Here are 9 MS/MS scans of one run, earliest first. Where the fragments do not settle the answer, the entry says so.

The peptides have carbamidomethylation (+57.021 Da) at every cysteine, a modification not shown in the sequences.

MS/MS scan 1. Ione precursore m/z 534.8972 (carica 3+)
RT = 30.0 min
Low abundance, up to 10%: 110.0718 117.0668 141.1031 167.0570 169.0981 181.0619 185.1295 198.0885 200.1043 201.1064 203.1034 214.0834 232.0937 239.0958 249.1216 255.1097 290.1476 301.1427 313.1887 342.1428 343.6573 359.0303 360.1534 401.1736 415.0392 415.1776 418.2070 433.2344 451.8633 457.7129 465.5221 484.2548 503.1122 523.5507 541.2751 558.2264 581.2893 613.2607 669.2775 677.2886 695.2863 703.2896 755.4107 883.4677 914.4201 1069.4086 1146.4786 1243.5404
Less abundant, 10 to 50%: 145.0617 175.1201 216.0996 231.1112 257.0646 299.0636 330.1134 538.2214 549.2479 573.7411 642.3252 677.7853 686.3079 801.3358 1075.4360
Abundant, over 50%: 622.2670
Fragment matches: {"175.12": "y1", "290.15": "y2", "418.21": "y3", "549.25": "y4", "686.31": "y5", "343.66": "y5^2+", "801.34": "y6", "401.17": "y6^2+", "914.42": "y7", "457.71": "y7^2+", "145.06": "b2", "232.09": "b3", "360.15": "b4", "669.28": "y5-17", "613.26": "y10-17^2+", "677.29": "y11-17^2+", "214.08": "b3-18", "342.14": "b4-18", "117.07": "a2", "110.07": "imm(H)", "677.79": "y11-17^2+ iso1"}
Candidate sequences:
  SGSQPACLDHMQDR picked at isotope +1 [0.55]
  SGSQ[Deamidated]PACLDHMQDR [0.30]

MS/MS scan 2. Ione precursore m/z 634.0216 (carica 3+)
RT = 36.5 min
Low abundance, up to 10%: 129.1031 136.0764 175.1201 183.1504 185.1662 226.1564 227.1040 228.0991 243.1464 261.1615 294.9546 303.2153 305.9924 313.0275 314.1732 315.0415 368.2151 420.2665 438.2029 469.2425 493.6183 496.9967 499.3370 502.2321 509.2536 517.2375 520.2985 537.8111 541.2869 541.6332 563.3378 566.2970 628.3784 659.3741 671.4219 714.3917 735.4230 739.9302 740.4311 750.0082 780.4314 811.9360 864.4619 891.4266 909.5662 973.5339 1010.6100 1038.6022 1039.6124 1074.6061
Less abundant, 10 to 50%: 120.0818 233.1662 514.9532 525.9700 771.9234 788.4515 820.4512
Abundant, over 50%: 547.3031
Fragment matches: {"175.12": "y1", "303.22": "y2", "563.34": "y4", "735.42": "y6", "368.22": "y6^2+", "864.46": "y7", "1074.61": "y9", "537.81": "y9^2+", "771.92": "y13^2+", "514.95": "y13^3+", "820.45": "y14^2+", "547.30": "y14^3+", "261.16": "b2", "499.34": "y4-64", "671.42": "y6-64", "1010.61": "y9-64", "714.39": "y12-18^2+", "739.93": "y13-64^2+", "788.45": "y14-64^2+", "811.94": "y14-17^2+", "566.30": "b5-18", "233.17": "a2", "438.20": "internal PPEN", "469.24": "internal PENK", "120.08": "imm(F)", "740.43": "y13-64^2+ iso1"}
Candidate sequences:
  FLPPENKPLETAM[Oxidation]LKR [0.99]
Order not shown by the fragments: F1-L2, P4-K7, P8-L9, T11-A12, M13-L14

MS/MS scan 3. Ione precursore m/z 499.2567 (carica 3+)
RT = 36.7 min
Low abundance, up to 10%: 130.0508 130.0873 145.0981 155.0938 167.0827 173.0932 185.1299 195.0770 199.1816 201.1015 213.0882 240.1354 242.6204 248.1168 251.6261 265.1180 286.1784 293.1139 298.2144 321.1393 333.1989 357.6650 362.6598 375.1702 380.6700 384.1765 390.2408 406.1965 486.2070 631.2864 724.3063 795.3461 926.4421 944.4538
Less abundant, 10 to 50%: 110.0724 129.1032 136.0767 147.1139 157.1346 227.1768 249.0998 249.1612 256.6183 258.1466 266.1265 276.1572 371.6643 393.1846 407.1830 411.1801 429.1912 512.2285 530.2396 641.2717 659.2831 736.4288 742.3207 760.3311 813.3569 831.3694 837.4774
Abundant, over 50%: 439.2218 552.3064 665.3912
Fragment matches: {"147.11": "y1", "276.16": "y2", "439.22": "y3", "552.31": "y4", "665.39": "y5", "333.20": "y5^2+", "736.43": "y6", "837.48": "y7", "266.13": "b2", "429.19": "b3", "530.24": "b4", "659.28": "b5", "760.33": "b6", "380.67": "b6^2+", "831.37": "b7", "944.45": "b8", "129.10": "y1-18", "130.09": "y1-17", "258.15": "y2-18", "248.12": "b2-18", "249.10": "b2-17", "411.18": "b3-18", "512.23": "b4-18", "256.62": "b4-18^2+", "641.27": "b5-18", "321.14": "b5-18^2+", "742.32": "b6-18", "371.66": "b6-18^2+", "813.36": "b7-18", "407.18": "b7-18^2+", "926.44": "b8-18", "631.29": "a5", "145.10": "internal TA-28", "157.13": "internal AI-28", "173.09": "internal TA", "185.13": "internal AI", "199.18": "internal IL-28", "227.18": "internal IL", "265.12": "internal YT", "286.18": "internal TAI", "293.11": "internal YE", "298.21": "internal AIL", "390.24": "internal ILY", "110.07": "imm(H)", "136.08": "imm(Y)"}
Candidate sequences:
  HQYTQ[Deamidated]TAILYEK [0.99]
Order not shown by the fragments: H1-Q2

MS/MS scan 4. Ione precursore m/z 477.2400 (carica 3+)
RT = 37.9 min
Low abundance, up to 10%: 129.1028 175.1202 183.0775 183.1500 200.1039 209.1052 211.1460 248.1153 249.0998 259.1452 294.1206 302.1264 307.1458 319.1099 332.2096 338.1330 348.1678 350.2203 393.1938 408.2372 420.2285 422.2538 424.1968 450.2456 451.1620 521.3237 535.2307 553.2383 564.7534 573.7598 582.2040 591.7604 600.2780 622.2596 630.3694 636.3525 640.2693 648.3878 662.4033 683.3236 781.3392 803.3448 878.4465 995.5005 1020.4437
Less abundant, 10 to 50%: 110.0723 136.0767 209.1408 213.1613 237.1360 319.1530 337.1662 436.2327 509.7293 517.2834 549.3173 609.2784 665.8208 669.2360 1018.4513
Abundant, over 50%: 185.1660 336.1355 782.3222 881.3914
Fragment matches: {"336.14": "y2", "451.16": "y3", "582.20": "y4", "669.24": "y5", "782.32": "y6", "881.39": "y7", "1018.45": "y8", "509.73": "y8^2+", "573.76": "y9^2+", "609.28": "y10^2+", "665.82": "y11^2+", "213.16": "b2", "549.32": "b5", "648.39": "b6", "319.11": "y2-17", "564.75": "y9-18^2+", "600.28": "y10-18^2+", "185.17": "a2", "521.32": "a5", "200.10": "internal AQ", "209.14": "internal HV-28", "237.14": "internal HV", "337.17": "internal AQH", "350.22": "internal HVL", "436.23": "internal AQHV", "450.25": "internal IAQH", "110.07": "imm(H)"}
Candidate sequences:
  VIAQHVLSMDCR[Deamidated] [0.95]
Order not shown by the fragments: C11-R12

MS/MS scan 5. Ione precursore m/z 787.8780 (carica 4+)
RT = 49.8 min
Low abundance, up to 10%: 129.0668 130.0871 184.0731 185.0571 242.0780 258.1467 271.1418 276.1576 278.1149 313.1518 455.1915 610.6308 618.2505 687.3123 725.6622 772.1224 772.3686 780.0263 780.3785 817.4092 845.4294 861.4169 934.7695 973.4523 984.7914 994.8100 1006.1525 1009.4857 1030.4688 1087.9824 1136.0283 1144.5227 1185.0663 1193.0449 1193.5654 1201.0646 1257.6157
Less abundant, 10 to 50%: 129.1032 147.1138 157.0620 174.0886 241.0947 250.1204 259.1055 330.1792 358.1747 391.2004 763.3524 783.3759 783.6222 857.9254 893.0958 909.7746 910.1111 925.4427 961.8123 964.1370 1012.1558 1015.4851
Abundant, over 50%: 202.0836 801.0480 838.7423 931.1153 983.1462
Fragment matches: {"147.11": "y1", "276.16": "y2", "861.42": "y8", "857.93": "y14^2+", "610.63": "y15^3+", "1030.47": "y17^2+", "687.31": "y17^3+", "1087.98": "y18^2+", "725.66": "y18^3+", "1201.06": "y20^2+", "801.05": "y20^3+", "1257.62": "y21^2+", "838.74": "y21^3+", "893.10": "y22^3+", "931.12": "y23^3+", "964.14": "y24^3+", "983.15": "y25^3+", "1012.16": "y26^3+", "202.08": "b2", "259.11": "b3", "358.17": "b4", "763.35": "b19^3+", "129.10": "y1-18", "130.09": "y1-17", "258.15": "y2-18", "184.07": "b2-18", "185.06": "b2-17", "241.09": "b3-18", "242.08": "b3-17", "455.19": "b5-17", "618.25": "b6-17", "1136.03": "b19-17^2+", "174.09": "a2", "330.18": "a4", "783.38": "p-18^4+", "783.62": "p-17^4+", "250.12": "internal NY-28", "271.14": "internal GVN", "278.11": "internal NY", "391.20": "internal NYL"}
Candidate sequences:
  NSGVNYLILDDDDRERPWEPAAAQM[Oxidation]EK [0.99]
Order not shown by the fragments: R14-E19, P20-M25

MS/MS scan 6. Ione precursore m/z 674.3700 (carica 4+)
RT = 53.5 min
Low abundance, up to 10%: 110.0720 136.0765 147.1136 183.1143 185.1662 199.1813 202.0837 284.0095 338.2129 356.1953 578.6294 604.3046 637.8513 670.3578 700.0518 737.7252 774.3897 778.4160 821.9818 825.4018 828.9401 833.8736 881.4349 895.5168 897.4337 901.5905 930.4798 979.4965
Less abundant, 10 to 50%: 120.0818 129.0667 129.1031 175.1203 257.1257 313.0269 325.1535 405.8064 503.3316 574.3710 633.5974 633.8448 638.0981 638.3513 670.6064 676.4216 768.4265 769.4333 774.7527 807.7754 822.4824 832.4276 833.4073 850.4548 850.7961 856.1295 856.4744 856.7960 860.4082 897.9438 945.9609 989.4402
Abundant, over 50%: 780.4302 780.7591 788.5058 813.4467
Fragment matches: {"147.11": "y1", "503.33": "y4", "574.37": "y5", "338.21": "y6^2+", "788.51": "y7", "901.59": "y8", "780.43": "y19^3+", "813.45": "y20^3+", "856.13": "y21^3+", "129.07": "b2", "257.13": "b3", "356.20": "b4", "833.41": "b14^2+", "897.43": "b15^2+", "129.10": "y1-18", "120.08": "imm(F)", "136.08": "imm(Y)", "780.76": "y19^3+ iso1"}
Candidate sequences:
  GAQVNQTERYEKFNQILTALSRK [0.90]
Order not shown by the fragments: G1-A2, N5-N14, L20-R22

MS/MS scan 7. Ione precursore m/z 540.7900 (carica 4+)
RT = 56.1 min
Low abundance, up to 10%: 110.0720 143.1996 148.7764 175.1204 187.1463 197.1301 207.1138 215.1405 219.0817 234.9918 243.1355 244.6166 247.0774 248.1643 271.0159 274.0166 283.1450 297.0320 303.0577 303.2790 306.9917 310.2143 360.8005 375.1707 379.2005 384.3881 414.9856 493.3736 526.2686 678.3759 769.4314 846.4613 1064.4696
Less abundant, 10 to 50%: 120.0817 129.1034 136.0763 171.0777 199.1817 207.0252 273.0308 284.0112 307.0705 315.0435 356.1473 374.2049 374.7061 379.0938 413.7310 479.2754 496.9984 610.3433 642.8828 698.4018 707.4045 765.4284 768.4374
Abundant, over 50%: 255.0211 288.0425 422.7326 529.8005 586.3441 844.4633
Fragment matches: {"175.12": "y1", "610.34": "y5", "374.20": "y6^2+", "844.46": "y7", "422.73": "y7^2+", "479.28": "y8^2+", "529.80": "y9^2+", "586.34": "y10^2+", "642.88": "y11^2+", "707.40": "y12^2+", "247.08": "b2", "698.40": "y12-18^2+", "219.08": "a2", "375.17": "internal MGVS", "110.07": "imm(H)"}
Candidate sequences:
  N[Deamidated]MGVSSGLELITLPHGHQLR [0.99]
Order not shown by the fragments: N1-M2, G3-L8, G16-L19

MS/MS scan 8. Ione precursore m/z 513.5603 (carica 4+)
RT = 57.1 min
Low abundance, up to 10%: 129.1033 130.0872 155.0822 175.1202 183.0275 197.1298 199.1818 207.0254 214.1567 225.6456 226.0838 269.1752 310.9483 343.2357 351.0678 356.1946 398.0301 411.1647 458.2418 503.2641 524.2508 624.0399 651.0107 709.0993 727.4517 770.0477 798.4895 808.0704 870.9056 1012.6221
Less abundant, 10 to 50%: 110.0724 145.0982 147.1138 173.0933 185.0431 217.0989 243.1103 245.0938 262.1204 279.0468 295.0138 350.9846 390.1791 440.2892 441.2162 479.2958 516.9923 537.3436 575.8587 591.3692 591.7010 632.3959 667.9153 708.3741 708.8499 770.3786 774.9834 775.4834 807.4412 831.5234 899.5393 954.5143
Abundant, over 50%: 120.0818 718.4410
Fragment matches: {"147.11": "y1", "343.24": "y3", "440.29": "y4", "537.34": "y5", "269.18": "y5^2+", "575.86": "y10^2+", "632.40": "y11^2+", "667.92": "y12^2+", "718.44": "y13^2+", "479.30": "y13^3+", "774.98": "y14^2+", "516.99": "y14^3+", "831.52": "y15^2+", "262.12": "b2", "390.18": "b3", "503.26": "b4", "129.10": "y1-18", "130.09": "y1-17", "245.09": "b2-17", "145.10": "internal TA-28", "155.08": "internal TA-18", "173.09": "internal TA", "197.13": "internal PV", "243.11": "internal NQ", "356.19": "internal NQI", "120.08": "imm(F)", "775.48": "y14^2+ iso1"}
Candidate sequences:
  FNQILTALSRKLEPPPVK [0.99]
Order not shown by the fragments: F1-N2, S9-E13, P16-V17

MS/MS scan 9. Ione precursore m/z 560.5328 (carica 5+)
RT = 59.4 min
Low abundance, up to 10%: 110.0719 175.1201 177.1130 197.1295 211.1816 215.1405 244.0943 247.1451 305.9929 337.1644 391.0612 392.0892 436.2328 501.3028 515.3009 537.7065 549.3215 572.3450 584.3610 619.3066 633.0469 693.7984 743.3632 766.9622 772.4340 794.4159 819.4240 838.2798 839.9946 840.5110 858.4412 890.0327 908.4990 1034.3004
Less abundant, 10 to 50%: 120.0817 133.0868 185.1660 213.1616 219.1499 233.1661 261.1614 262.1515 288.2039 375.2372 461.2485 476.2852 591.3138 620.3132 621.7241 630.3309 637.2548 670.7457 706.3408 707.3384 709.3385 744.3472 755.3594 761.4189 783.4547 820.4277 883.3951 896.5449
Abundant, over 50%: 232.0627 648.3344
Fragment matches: {"175.12": "y1", "262.15": "y2", "375.24": "y3", "476.29": "y4", "591.31": "y5", "648.33": "y6", "761.42": "y7", "772.43": "y14^2+", "261.16": "b2", "783.45": "b7", "515.30": "b9^2+", "839.99": "b15^2+", "896.54": "b16^2+", "233.17": "a2", "185.17": "internal VI-28", "197.13": "internal TL-18", "213.16": "internal VI", "215.14": "internal TL", "219.15": "internal FV-28", "247.15": "internal FV", "110.07": "imm(H)", "120.08": "imm(F)"}
Candidate sequences:
  IFVAHSKFVILSAHKLVFIGDTLSR [0.99]
Order not shown by the fragments: I1-F2, V3-K7, F8-V9, S12-K15, V17-F18

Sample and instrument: Sample species: Homo sapiens. The enzyme used for digestion was trypsin. Dissociation method: HCD.